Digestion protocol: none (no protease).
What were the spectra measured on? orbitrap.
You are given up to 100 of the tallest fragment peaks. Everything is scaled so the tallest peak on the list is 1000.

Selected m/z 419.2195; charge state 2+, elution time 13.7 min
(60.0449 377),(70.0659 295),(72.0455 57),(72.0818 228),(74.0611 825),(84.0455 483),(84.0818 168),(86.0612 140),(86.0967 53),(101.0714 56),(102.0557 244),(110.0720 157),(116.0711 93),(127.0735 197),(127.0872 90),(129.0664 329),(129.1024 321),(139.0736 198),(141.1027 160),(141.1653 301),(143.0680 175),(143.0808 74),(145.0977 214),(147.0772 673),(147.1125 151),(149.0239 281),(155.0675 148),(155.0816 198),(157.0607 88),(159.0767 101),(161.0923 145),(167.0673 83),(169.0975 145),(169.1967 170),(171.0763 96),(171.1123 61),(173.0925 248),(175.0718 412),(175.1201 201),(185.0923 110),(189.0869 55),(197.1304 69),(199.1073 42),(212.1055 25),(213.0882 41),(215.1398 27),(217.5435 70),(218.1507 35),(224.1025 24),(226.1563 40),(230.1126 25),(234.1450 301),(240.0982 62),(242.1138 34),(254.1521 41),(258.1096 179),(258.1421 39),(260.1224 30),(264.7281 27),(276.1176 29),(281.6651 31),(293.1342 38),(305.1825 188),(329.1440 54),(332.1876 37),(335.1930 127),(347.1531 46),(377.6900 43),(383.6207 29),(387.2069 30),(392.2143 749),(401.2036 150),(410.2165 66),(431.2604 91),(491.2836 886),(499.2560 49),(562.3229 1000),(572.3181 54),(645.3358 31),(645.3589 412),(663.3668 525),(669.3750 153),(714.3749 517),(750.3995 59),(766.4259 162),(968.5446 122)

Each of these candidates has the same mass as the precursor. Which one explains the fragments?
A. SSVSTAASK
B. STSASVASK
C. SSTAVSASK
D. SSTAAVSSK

Candidate C, SSTAVSASK. Match counts for b and y ions: 7 for A, 10 for B, 13 for C and 11 for D.

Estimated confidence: 0.99
Assigned peaks: a1 = 60.0449, imm V = 72.0818, imm T = 74.0611, imm K-17 = 84.0818, y1-18 = 129.1024, internal-TA-28 = 145.0977, a2 = 147.0772, y1 = 147.1125, internal-TA-18 = 155.0816, b2-18 = 157.0607, internal-SA = 159.0767, internal-ST-28 = 161.0923, internal-ST-18 = 171.0763, internal-AV = 171.1123, internal-TA = 173.0925, b2 = 175.0718, internal-ST = 189.0869, y2 = 234.1450, internal-STA-18 = 242.1138, b3-18 = 258.1096, internal-STA = 260.1224, b3 = 276.1176, y6(2+) = 281.6651, y3 = 305.1825, b4-18 = 329.1440, y7(2+) = 332.1876, b4 = 347.1531, y4 = 392.2143, precursor-18(2+) = 410.2165, y5 = 491.2836, y6 = 562.3229, y7-18 = 645.3589, y7 = 663.3668, y8 = 750.3995